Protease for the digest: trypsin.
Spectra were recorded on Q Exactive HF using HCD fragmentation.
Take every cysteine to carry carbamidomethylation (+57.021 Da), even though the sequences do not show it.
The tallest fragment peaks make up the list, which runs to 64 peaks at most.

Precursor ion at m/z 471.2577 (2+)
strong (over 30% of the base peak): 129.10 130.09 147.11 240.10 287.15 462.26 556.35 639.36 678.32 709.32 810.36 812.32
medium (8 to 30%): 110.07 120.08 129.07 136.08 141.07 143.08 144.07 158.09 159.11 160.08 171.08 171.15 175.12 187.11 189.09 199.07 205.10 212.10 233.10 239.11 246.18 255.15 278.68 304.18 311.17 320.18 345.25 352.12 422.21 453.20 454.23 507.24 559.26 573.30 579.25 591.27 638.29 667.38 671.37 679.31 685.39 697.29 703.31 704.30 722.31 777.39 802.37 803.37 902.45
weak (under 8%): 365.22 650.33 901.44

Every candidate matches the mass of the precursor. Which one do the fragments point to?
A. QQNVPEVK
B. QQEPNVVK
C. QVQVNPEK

Option B.

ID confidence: 99%
Ions assigned:
y1-H2O	129.10
y1-NH3	130.09
y1	147.11
b2-H2O	239.11
b2-NH3	240.10
y2	246.18
y5++	278.68
PNV internal	311.17
y3	345.25
prec-H2O++	462.26
y5	556.35
b5-H2O	579.25
y6-H2O	667.38
b6-H2O	678.32
b6-NH3	679.31
y6	685.39
b7-H2O	777.39
Probably mixed in: MTAMDSASK, 2+, precursor 471.21. Ions: b2 233.10, y5 507.24, y6 638.29, y7 709.32, y8 810.36